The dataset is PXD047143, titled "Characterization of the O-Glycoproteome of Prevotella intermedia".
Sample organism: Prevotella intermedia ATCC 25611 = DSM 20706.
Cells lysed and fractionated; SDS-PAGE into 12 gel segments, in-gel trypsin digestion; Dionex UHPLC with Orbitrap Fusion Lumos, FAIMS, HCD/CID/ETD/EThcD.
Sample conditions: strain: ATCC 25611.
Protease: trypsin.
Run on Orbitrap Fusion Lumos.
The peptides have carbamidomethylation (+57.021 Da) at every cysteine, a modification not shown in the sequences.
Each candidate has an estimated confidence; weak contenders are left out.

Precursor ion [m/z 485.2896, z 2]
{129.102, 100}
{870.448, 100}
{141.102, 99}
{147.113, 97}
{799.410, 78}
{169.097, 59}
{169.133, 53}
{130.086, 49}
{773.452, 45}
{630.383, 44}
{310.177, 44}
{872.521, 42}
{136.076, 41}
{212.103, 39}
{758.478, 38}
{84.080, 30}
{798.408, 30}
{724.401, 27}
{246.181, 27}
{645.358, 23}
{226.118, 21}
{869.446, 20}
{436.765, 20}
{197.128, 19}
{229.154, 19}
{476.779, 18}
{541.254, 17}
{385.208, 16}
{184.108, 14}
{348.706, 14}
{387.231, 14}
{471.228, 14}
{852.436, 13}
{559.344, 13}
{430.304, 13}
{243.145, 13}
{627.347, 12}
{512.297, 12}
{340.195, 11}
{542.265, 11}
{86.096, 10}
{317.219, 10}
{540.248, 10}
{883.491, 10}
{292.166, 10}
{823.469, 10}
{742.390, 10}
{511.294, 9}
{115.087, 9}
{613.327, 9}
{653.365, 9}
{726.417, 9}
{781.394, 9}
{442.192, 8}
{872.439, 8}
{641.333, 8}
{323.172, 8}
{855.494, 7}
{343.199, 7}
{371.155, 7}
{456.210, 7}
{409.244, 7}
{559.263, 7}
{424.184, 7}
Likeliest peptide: PNKAEIAVK, probability 0.99
Mods: none; Mass error: -0.9 ppm; Residues whose order the peaks leave open: none
Annotated peaks: 147.113: y1 +K, 246.181: y2 +V, 317.219: y3 +A, 430.304: y4 +I, 559.344: y5 +E, 630.383: y6 +A, 758.478: y7 +K, 872.521: y8 +N, 436.765: y8^2, 212.103: b2 +PN, 340.195: b3 +K, 653.365: b6 +AEI, 724.401: b7 +A, 823.469: b8 +V, 129.102: y1-H2O, 130.086: y1-NH3, 229.154: y2-NH3, 855.494: y8-NH3, 323.172: b3-NH3, 184.108: a2, 476.779: p-NH3^2, 385.208: int(AEIA), 84.080: Imm-K-NH3, 86.096: Imm-L/I